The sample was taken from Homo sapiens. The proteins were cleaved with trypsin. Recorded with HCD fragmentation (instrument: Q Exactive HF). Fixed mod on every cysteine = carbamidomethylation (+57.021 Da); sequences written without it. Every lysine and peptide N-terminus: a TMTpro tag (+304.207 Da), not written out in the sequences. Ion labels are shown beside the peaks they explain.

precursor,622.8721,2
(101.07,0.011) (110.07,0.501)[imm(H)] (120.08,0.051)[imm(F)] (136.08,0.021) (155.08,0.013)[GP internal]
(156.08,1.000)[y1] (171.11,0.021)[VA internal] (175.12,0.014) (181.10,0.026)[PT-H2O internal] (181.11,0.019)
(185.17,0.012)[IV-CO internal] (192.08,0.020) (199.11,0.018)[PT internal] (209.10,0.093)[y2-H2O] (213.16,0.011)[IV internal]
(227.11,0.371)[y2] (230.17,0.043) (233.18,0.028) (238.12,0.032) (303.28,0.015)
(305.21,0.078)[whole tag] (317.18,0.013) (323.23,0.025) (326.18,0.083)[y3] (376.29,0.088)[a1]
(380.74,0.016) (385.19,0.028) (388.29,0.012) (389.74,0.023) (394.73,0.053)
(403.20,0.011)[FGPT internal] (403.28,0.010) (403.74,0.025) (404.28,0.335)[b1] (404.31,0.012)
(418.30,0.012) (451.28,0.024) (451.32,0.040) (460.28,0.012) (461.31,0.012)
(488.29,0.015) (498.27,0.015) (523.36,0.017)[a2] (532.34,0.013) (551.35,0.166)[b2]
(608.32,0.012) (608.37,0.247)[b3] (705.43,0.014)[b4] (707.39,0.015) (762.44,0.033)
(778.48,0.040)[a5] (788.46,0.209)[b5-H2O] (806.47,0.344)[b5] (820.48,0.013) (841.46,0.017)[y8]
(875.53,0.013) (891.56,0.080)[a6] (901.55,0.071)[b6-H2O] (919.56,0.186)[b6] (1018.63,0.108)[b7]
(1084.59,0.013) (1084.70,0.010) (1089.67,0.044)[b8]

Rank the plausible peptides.
VFGPTIVAH
Estimated probability: 99%

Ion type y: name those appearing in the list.
y1, y2, y3 and y8.

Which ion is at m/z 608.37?
The peak at m/z 608.37 is the ion b3, which here means the first 3 residues (VFG), charge 1+.

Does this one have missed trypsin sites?
None.